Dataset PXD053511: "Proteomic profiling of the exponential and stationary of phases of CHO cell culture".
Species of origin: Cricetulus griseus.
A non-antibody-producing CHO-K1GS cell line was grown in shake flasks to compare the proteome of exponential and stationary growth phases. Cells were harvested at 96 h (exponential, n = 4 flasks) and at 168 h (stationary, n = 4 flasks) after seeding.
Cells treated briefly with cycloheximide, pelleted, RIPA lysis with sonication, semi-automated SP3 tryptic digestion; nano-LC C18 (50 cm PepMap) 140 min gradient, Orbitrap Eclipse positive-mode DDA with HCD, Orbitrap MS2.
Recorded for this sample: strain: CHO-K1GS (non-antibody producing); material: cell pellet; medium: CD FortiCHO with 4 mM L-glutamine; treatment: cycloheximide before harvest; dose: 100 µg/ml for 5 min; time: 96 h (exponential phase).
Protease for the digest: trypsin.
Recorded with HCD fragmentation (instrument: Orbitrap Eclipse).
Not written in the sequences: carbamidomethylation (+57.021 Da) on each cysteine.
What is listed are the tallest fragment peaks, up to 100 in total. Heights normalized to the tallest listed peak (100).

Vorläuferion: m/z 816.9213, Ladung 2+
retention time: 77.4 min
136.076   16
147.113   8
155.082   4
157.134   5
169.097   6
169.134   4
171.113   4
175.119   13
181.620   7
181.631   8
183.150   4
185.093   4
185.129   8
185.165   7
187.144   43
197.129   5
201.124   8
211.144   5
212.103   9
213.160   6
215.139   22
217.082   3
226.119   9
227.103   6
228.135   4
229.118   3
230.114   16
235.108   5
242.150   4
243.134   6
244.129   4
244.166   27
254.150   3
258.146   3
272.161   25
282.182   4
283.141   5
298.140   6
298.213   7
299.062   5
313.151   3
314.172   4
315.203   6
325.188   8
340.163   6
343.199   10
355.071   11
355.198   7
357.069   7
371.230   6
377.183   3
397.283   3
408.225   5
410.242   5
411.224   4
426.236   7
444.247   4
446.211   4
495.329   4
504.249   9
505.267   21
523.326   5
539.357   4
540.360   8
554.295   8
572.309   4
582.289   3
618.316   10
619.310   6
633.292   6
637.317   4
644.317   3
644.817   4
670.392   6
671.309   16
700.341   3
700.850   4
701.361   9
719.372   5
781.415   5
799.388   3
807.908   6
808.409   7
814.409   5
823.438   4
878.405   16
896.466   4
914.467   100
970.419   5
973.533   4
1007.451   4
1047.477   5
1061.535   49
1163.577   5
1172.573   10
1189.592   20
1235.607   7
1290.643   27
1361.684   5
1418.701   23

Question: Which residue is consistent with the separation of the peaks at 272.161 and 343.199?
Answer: The spacing of 71.038 matches alanine (A), whose residue mass is 71.037.

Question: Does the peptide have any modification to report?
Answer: Nope.

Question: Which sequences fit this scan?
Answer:
1. TLGATQFPALEMEPK | confident

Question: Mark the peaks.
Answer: 147.113 [y1] | 244.166 [y2] | 504.249 [y4] | 633.292 [y5] | 914.467 [y8] | 1061.535 [y9] | 1189.592 [y10] | 1290.643 [y11] | 1361.684 [y12] | 1418.701 [y13] | 215.139 [b2] | 272.161 [b3] | 343.199 [b4] | 444.247 [b5] | 572.309 [b6] | 719.372 [b7] | 355.198 [y3-H2O] | 1172.573 [y10-NH3] | 637.317 [y11-NH3 2+] | 700.850 [y13-H2O 2+] | 197.129 [b2-H2O] | 254.150 [b3-H2O] | 325.188 [b4-H2O] | 426.236 [b5-H2O] | 554.295 [b6-H2O] | 701.361 [b7-H2O] | 187.144 [a2] | 315.203 [a4] | 807.908 [p-H2O 2+] | 808.409 [p-NH3 2+] | 157.134 [int AL-CO] | 169.097 [int PA] | 171.113 [int LG] | 185.129 [int AL] | 212.103 [int TQ-H2O] | 227.103 [int EP] | 230.114 [int TQ] | 242.150 [int LGA] | 243.134 [int LE] | 282.182 [int PAL] | 314.172 [int ALE] | 377.183 [int TQF] | 411.224 [int PALE] | 671.309 [int PALEME]

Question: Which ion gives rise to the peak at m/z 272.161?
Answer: m/z 272.161 is labelled b3, which refers to the first 3 residues (TLG), charge 1+.

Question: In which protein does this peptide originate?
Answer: Polyprenal reductase (H671_1g1451, A0A061IN42), residues 114 to 128 (not unique: other genes encoding it, 1).

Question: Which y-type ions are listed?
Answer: y1, y2, y4, y5, y8, y9, y10, y11, y12 and y13.